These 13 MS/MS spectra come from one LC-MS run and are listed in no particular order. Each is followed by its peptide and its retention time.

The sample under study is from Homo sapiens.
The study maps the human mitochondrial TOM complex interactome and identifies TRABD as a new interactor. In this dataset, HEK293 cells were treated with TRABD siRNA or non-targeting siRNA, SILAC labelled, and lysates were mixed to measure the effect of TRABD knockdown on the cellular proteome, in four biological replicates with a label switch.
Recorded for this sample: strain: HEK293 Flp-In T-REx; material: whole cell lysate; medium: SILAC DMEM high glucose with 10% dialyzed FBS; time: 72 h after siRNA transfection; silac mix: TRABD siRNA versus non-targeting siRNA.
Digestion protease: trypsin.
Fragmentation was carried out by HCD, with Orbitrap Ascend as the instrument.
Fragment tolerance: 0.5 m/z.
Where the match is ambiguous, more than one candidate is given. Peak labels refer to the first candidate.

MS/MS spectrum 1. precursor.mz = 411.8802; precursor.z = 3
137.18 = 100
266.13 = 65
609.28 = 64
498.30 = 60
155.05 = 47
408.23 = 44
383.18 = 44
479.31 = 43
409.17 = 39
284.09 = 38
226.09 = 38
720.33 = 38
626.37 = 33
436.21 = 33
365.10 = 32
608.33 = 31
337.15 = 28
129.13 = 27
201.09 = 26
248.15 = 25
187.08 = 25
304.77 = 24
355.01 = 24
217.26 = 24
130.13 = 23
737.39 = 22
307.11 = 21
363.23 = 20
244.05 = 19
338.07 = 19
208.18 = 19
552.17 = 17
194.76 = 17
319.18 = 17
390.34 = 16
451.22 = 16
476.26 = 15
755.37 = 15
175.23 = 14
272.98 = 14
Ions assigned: {"155.05": "y1", "284.09": "y2", "383.18": "y3", "498.30": "y4", "626.37": "y5", "755.37": "y6", "208.18": "b2", "337.15": "b3", "408.23": "b4", "479.31": "b5", "608.33": "b6", "137.18": "y1-H2O", "737.39": "y6-H2O", "319.18": "b3-H2O", "304.77": "b6 2+ or y5-H2O 2+"}
Top hit: AK[Label:13C(6)15N(2)]EAAEQDVEK[Label:13C(6)15N(2)] (0.99)
RT: 12.5 min

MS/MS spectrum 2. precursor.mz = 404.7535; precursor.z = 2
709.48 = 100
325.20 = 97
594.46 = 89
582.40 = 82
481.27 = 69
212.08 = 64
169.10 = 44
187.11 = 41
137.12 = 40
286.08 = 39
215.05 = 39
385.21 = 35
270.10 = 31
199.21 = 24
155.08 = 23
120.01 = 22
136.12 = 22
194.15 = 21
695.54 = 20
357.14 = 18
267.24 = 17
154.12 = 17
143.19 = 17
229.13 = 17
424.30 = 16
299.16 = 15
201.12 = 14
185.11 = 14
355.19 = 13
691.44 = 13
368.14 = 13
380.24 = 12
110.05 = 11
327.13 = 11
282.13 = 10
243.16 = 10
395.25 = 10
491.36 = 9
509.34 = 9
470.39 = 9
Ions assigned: {"155.08": "y1", "212.08": "y2", "325.20": "y3", "424.30": "y4", "481.27": "y5", "594.46": "y6", "709.48": "y7", "355.19": "y7 2+", "215.05": "b2", "385.21": "b4", "137.12": "y1-H2O", "194.15": "y2-H2O", "187.11": "a2", "357.14": "a4"}
Top hit: VDLGVLGK[Label:13C(6)15N(2)] (0.99)
RT: 42.3 min

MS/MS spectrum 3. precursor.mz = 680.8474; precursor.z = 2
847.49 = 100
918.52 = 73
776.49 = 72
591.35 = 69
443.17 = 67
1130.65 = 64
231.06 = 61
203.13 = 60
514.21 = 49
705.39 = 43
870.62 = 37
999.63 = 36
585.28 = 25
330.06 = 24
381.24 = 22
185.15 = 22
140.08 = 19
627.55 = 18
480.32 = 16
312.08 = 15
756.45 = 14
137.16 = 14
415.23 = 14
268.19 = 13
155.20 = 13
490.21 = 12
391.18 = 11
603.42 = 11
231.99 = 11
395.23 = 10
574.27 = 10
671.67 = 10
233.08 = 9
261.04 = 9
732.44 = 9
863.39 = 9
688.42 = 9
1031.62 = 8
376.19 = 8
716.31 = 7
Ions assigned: {"155.20": "y1", "268.19": "y2", "381.24": "y3", "480.32": "y4", "627.55": "y5", "756.45": "y6", "870.62": "y7", "999.63": "y8", "1130.65": "y9", "231.06": "b2", "137.16": "y1-H2O", "716.31": "b6-H2O", "863.39": "b7-H2O", "203.13": "a2", "671.67": "precursor-H2O 2+"}
Top hit: TEMENEFVLIK[Label:13C(6)15N(2)] (0.99)
RT: 56.5 min

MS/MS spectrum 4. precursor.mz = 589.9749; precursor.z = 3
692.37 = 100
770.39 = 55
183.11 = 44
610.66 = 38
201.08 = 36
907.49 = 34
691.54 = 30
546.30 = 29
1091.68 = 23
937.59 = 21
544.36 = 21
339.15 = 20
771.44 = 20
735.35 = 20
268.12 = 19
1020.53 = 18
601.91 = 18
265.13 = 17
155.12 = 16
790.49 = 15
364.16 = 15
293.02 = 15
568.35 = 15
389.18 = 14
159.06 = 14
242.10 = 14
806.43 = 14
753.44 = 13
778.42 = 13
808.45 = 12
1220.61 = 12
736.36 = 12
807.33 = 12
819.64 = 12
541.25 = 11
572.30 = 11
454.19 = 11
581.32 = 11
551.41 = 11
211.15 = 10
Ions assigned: {"155.12": "y1", "268.12": "y2", "454.19": "y3", "541.25": "y4", "907.49": "y7", "1020.53": "y8", "1091.68": "y9", "546.30": "y9 2+", "1220.61": "y10", "610.66": "y10 2+", "692.37": "y11 2+", "770.39": "y13 2+", "753.44": "y6-H2O", "601.91": "y10-H2O 2+", "211.15": "b2-H2O", "201.08": "a2", "159.06": "immonium W"}
Top hit: EVGVYEALK[Label:13C(6)15N(2)]DDSWLK[Label:13C(6)15N(2)] (0.99)
RT: 62.8 min

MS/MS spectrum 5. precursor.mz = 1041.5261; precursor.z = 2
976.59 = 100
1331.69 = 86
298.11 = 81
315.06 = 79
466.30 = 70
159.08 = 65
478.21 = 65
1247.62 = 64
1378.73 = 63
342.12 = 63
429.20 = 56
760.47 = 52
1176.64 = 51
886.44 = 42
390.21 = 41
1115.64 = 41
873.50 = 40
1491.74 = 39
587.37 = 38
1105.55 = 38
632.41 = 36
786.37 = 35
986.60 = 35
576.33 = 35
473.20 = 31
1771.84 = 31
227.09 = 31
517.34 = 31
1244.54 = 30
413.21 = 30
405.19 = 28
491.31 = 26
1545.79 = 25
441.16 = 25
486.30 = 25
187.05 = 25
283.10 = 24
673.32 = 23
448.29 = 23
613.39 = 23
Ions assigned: {"486.30": "y4", "587.37": "y5", "976.59": "y8", "1105.55": "y9", "1176.64": "y10", "1247.62": "y11", "1378.73": "y12", "1491.74": "y13", "315.06": "b2", "478.21": "b3", "298.11": "b2-NH3"}
Top hit: WQYLLMAAEPYETIAFK[Label:13C(6)15N(2)] (0.99)
RT: 69.9 min

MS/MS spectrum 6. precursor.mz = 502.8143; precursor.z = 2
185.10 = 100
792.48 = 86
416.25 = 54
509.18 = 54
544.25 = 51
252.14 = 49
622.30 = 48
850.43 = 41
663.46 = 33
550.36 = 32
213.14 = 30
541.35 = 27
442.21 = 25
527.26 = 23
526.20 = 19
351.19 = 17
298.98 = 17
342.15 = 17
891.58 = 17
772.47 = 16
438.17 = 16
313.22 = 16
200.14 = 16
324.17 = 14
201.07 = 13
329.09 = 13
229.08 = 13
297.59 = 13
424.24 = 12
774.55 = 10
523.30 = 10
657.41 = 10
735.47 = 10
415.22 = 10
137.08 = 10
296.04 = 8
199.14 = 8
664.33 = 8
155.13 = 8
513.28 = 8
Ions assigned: {"155.13": "y1", "252.14": "y2", "351.19": "y3", "550.36": "y5", "663.46": "y6", "792.48": "y7", "891.58": "y8", "213.14": "b2", "342.15": "b3", "526.20": "b5", "850.43": "b8", "137.08": "y1-H2O", "324.17": "b3-H2O", "735.47": "b7-H2O", "185.10": "a2", "664.33": "y6 isotope"}
Top hit: LVEIAQVPK[Label:13C(6)15N(2)] (0.99)
RT: 40.8 min

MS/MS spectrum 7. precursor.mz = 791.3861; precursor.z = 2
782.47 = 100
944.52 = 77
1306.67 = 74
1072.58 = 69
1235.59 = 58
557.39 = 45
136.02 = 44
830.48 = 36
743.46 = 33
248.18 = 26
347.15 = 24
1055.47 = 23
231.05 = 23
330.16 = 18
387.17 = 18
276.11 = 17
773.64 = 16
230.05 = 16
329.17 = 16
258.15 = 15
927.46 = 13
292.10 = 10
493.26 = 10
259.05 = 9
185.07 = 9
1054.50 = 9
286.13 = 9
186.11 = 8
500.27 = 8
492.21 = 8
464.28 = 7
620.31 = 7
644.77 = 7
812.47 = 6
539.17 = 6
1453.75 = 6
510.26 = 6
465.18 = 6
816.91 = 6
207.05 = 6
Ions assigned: {"185.07": "y1", "286.13": "y2", "387.17": "y3", "500.27": "y4", "557.39": "y5", "743.46": "y6", "830.48": "y7", "944.52": "y8", "1072.58": "y9", "1235.59": "y10", "1306.67": "y11", "1453.75": "y12", "276.11": "b2", "347.15": "b3", "510.26": "b4", "812.47": "y7-H2O", "927.46": "y8-NH3", "1055.47": "y9-NH3", "644.77": "y11-H2O 2+", "258.15": "b2-H2O", "329.17": "b3-H2O", "330.16": "b3-NH3", "492.21": "b4-H2O", "493.26": "b4-NH3", "620.31": "b5-H2O", "248.18": "a2", "1054.50": "a9 or y9-H2O", "782.47": "precursor-H2O 2+", "136.02": "immonium Y"}
Top hit: QFAYQNSWGLTTR[Label:13C(6)15N(4)] (0.99)
RT: 52.0 min

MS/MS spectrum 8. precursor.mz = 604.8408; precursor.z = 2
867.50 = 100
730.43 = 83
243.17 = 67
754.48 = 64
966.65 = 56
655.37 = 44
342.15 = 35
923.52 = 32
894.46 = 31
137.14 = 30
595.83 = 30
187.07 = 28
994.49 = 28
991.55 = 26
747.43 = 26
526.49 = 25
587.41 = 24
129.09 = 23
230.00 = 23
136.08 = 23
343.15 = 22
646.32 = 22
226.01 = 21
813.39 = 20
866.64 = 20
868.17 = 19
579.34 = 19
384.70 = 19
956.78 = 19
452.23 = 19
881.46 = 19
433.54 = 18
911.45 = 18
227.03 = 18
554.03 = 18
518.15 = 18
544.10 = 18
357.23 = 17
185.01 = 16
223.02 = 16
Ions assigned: {"185.01": "y1", "655.37": "y5", "754.48": "y6", "867.50": "y7", "966.65": "y8", "243.17": "b2", "342.15": "b3", "595.83": "precursor-H2O 2+"}
Top hit: NQVLVFVHSR[Label:13C(6)15N(4)] (0.99)
RT: 40.9 min

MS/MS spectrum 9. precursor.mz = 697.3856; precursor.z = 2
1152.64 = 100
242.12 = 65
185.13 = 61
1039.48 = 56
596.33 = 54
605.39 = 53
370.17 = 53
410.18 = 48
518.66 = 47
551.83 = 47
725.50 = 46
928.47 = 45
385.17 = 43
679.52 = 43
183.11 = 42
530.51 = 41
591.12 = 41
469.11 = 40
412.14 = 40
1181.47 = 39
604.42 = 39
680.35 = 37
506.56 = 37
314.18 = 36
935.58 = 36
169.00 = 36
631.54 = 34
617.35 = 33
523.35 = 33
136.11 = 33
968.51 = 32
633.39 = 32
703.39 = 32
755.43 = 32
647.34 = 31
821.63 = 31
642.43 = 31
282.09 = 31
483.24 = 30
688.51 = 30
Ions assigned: {"185.13": "y1", "412.14": "y3", "483.24": "y4", "596.33": "y5", "725.50": "y6", "968.51": "y8", "1039.48": "y9", "1152.64": "y10", "242.12": "b2", "688.51": "precursor-H2O 2+"}
Top hit: LQLANEEIAQVR[Label:13C(6)15N(4)] (0.99)
RT: 47.4 min

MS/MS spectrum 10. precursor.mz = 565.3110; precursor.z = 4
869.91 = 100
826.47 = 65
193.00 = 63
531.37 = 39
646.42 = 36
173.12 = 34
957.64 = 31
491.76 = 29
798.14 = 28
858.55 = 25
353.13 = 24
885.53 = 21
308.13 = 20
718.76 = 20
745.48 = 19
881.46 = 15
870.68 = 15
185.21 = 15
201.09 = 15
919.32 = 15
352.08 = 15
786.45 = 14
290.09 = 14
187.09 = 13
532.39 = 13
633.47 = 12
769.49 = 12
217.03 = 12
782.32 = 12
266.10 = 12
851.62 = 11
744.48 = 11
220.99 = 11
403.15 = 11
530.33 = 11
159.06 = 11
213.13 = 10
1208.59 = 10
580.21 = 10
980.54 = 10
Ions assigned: {"531.37": "y4", "266.10": "y4 2+", "646.42": "y5", "745.48": "y6", "858.55": "y7", "957.64": "y8", "718.76": "y12 2+", "769.49": "y13 2+", "826.47": "y15 2+", "869.91": "y16 2+", "220.99": "b2", "308.13": "b3", "290.09": "b3-H2O", "403.15": "b4-H2O", "193.00": "a2", "798.14": "y14 2+ or b16-H2O 2+", "532.39": "y4 isotope"}
Top hit: GYSLVSGGTDNHLVLVDLR[Label:13C(6)15N(4)]PK[Label:13C(6)15N(2)] (0.99)
RT: 61.8 min

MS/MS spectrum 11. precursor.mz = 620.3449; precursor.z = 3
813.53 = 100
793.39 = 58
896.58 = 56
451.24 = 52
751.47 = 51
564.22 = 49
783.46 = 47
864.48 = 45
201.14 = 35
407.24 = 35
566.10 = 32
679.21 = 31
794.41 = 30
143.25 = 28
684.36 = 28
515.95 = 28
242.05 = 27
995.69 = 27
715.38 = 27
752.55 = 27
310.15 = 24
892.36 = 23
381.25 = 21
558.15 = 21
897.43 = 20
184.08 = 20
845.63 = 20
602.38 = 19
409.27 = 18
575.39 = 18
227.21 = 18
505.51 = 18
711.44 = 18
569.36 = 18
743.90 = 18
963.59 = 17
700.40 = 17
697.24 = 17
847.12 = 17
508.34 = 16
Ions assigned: {"569.36": "y4", "684.36": "y5", "783.46": "y6", "896.58": "y7", "995.69": "y8", "451.24": "b4", "566.10": "b5", "751.47": "b7", "864.48": "b8", "963.59": "b9", "752.55": "b7 isotope", "897.43": "y7 isotope"}
Top hit: K[Label:13C(6)15N(2)]VQSDGQIVLVDDWIK[Label:13C(6)15N(2)] (0.99)
RT: 63.0 min

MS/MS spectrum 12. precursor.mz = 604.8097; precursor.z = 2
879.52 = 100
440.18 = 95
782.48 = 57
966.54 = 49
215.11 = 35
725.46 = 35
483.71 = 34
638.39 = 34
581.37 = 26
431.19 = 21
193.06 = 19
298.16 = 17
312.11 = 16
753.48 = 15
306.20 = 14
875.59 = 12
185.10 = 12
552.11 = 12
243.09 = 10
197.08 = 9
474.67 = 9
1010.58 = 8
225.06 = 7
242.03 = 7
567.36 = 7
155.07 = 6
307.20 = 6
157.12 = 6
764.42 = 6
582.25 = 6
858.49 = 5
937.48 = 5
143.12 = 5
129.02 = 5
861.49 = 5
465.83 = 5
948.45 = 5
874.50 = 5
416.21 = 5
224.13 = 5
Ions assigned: {"185.10": "y1", "298.16": "y2", "581.37": "y5", "638.39": "y6", "725.46": "y7", "782.48": "y8", "879.52": "y9", "440.18": "y9 2+", "966.54": "y10", "483.71": "y10 2+", "243.09": "b2", "861.49": "y9-H2O", "431.19": "y9-H2O 2+", "948.45": "y10-H2O", "225.06": "b2-H2O", "312.11": "b3-H2O", "215.11": "a2", "582.25": "y5 isotope"}
Top hit: EISPGSGPGEIR[Label:13C(6)15N(4)] (0.99)
RT: 28.7 min

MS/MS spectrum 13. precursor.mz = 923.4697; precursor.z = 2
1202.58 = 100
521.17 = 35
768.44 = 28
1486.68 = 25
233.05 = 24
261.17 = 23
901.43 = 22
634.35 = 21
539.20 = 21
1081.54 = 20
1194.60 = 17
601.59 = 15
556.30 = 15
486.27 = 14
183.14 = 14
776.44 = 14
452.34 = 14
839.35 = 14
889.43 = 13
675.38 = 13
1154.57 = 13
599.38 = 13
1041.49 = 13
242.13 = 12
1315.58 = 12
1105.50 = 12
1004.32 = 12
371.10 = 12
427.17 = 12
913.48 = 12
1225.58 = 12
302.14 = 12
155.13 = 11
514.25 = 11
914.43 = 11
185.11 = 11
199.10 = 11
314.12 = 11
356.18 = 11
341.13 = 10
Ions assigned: {"155.13": "y1", "302.14": "y2", "675.38": "y5", "776.44": "y6", "889.43": "y7", "1105.50": "y9", "1202.58": "y10", "1315.58": "y11", "1486.68": "y13", "261.17": "b2", "514.25": "b5-NH3", "1154.57": "b11-NH3", "233.05": "a2"}
Top hit: LFVGNLPTDITEEDFK[Label:13C(6)15N(2)] (0.99)
RT: 65.1 min